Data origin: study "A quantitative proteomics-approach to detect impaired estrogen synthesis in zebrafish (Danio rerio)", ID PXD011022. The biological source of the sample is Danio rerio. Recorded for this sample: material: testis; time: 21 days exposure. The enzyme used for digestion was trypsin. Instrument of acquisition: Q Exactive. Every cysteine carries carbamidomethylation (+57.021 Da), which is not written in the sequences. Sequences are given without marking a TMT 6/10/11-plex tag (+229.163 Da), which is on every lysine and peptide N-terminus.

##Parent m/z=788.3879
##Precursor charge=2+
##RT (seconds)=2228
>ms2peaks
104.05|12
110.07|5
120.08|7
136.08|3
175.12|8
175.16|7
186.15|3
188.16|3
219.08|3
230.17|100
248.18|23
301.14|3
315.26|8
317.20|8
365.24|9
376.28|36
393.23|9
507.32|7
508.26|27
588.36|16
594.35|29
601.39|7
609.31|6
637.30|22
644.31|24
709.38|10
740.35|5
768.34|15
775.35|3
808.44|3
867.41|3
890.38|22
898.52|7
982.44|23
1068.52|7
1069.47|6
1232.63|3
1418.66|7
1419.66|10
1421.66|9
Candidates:
* YDEMVDSMK, high, 99%
Formula: C62[13C]8H112N12[15N]2O22S2
Matched intensity: 65%
Backbone bonds with an ion: 8 of 8
Order not fixed by the main ion series: none
Ions assigned:
| m/z | ion |
|---|---|
| 376.28 | y1 |
| 507.32 | y2 |
| 594.35 | y3 |
| 709.38 | y4 |
| 808.44 | y5 |
| 1068.52 | y7 |
| 393.23 | b1 |
| 508.26 | b2 |
| 637.30 | b3 |
| 768.34 | b4 |
| 867.41 | b5 |
| 982.44 | b6 |
| 1069.47 | b7 |
| 365.24 | a1 |
| 609.31 | a3 |
| 740.35 | a4 |
| 219.08 | int(SM) |
| 104.05 | M immonium |
| 136.08 | Y immonium |
| 230.17 | intact tag |